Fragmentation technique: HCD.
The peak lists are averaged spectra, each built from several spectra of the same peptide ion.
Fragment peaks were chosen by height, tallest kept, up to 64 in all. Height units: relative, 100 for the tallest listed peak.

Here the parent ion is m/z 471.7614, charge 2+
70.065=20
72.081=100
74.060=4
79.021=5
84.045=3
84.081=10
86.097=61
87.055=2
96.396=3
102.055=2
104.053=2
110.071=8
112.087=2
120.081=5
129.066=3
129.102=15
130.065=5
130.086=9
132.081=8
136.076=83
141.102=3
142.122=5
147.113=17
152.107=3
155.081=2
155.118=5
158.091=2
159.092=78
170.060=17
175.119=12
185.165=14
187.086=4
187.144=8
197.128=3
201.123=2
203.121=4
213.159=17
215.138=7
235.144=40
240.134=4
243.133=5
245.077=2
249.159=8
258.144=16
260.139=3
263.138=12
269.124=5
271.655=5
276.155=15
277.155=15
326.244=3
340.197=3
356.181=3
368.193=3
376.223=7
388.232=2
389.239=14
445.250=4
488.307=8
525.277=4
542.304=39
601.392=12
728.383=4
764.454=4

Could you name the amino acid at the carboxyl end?
R, that is, arginine.

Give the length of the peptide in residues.
Length: 8 residues.

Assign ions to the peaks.
y1: 175.12
y3: 388.23
y4: 445.25
y5: 542.30
y5^2: 271.66
y6: 728.38
b2: 215.14
y1-NH3: 158.09
y5-NH3: 525.28
y6-NH3^2: 356.18
b2-H2O: 197.13
a2: 187.14
int. PG: 155.08
int. PGN: 269.12
int. PGNV: 368.19
immonium P: 70.07
immonium V: 72.08
immonium T: 74.06
immonium L/I: 86.10
immonium N: 87.06
immonium R-NH3: 112.09
immonium W: 159.09

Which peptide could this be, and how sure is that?
LTWPGNVR
Reliability: firm

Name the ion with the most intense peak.
m/z: 72.081 | Ion: immonium V | Description: the immonium ion of valine

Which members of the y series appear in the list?
y1, y3, y4, y5 and y6.

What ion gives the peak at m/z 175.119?
What appears at m/z 175.119 is y1, namely the last residue (R), charge 1+.